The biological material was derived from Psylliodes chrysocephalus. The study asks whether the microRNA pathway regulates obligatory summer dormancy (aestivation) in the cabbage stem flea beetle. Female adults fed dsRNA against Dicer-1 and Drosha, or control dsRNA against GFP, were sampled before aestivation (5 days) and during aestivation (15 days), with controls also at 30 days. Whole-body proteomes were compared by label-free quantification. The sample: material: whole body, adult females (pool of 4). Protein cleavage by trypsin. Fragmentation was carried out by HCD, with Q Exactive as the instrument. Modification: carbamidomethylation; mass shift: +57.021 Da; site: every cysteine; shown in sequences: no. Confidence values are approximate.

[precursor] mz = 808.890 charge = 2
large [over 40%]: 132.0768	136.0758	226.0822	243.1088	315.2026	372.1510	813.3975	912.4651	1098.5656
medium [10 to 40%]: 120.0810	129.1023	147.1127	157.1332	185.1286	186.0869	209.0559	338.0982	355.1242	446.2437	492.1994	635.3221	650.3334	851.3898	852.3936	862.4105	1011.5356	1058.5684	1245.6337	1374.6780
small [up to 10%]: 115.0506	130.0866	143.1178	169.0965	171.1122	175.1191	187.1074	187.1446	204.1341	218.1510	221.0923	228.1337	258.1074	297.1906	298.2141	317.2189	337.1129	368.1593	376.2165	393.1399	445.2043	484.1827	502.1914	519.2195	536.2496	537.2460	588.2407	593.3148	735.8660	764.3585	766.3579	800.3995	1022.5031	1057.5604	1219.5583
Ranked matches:
  NQEFSVVYGFMPAK	99%
Formula: C75H109N17O21S; Monoisotopic mass: 1615.7705 Da; Bonds covered: 12 of 13; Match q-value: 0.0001; Protein match: Eukaryotic translation initiation factor 2A (PSYICH_LOCUS9688, A0A9P0CVC7); Protein positions: 281-294; Precursor neutral mass: 1615.765 Da
Identified fragments:
immonium F: 120.0810
y1-H2O: 129.1023
y1-NH3: 130.0866
immonium Y: 136.0758
y1: 147.1127
internal PA: 169.0965
internal SV: 187.1074
y2: 218.1510
internal YG: 221.0923
b2-NH3: 226.0822
b2: 243.1088
internal QE: 258.1074
y3-H2O: 297.1906
y3: 315.2026
b3-NH3: 355.1242
internal YGF: 368.1593
b3: 372.1510
y4: 446.2437
b4-NH3: 502.1914
b4: 519.2195
b5-H2O: 588.2407
y5: 593.3148
y6: 650.3334
y7: 813.3975
y8: 912.4651
y9: 1011.5356
y10: 1098.5656
y11: 1245.6337
y12: 1374.6780
Another precursor seems to contribute: AIDNYVQMGEDYGLSEVCTQK, charge 3, m/z 807.36; its peaks: b2 185.1286, y3 376.2165, y4 536.2496, y5 635.3221, y6 764.3585, y7 851.3898